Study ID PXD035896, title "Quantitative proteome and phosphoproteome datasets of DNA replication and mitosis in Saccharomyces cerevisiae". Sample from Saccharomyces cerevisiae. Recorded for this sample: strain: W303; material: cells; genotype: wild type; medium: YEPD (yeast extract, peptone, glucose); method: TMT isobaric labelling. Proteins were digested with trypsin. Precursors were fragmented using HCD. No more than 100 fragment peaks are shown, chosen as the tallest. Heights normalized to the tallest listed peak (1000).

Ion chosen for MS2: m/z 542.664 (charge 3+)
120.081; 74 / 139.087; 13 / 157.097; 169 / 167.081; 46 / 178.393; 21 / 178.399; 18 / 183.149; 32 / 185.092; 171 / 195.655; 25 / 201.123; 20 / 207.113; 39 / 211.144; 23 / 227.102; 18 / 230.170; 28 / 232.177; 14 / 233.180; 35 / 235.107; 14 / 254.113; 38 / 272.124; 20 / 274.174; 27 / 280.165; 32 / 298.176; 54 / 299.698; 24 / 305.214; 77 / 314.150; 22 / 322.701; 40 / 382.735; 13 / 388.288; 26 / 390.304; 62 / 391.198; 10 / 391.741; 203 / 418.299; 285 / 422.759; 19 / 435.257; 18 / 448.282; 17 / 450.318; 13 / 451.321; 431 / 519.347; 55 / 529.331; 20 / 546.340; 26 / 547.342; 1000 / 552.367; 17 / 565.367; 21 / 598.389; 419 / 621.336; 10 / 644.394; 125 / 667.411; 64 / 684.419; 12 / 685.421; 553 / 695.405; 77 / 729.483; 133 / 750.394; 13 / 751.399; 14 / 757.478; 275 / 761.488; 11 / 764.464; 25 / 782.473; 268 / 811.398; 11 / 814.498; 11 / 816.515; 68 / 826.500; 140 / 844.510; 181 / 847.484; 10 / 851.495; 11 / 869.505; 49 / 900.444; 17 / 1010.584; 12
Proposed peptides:
  (tmtpro)-IEPLSPSFK(tmtpro), probability 0.99
Molecular formula: C64[13C]14H126N12[15N]4O20
Calculated monoisotopic mass: 1624.9685 Da
Cleavages seen: 8 of 8
Precursor neutral mass: 1624.970 Da
Assignments: 120.081 (F immonium); 157.097 (internal-SP-CO); 167.081 (internal-SP-H2O); 183.149 (internal-PL-CO); 185.092 (internal-SP); 201.123 (internal-LS); 207.113 (internal-SF-CO); 211.144 (internal-PL); 227.102 (internal-EP); 235.107 (internal-SF); 254.113 (internal-SPS-H2O); 272.124 (internal-SPS); 280.165 (internal-PLS-H2O); 298.176 (internal-PLS); 299.698 (y2^2); 305.214 (cleaved tag); 382.735 (y4-H2O^2); 390.304 (a1); 391.741 (y4^2); 418.299 (b1); 435.257 (y5^2); 451.321 (y1); 519.347 (a2); 529.331 (b2-H2O); 547.342 (b2); 598.389 (y2); 644.394 (b3); 667.411 (y3-H2O); 685.421 (y3); 729.483 (a4); 757.478 (b4); 764.464 (y4-H2O); 782.473 (y4); 816.515 (a5); 826.500 (b5-H2O); 844.510 (b5); 851.495 (y5-H2O); 869.505 (y5); 1010.584 (b7-H2O)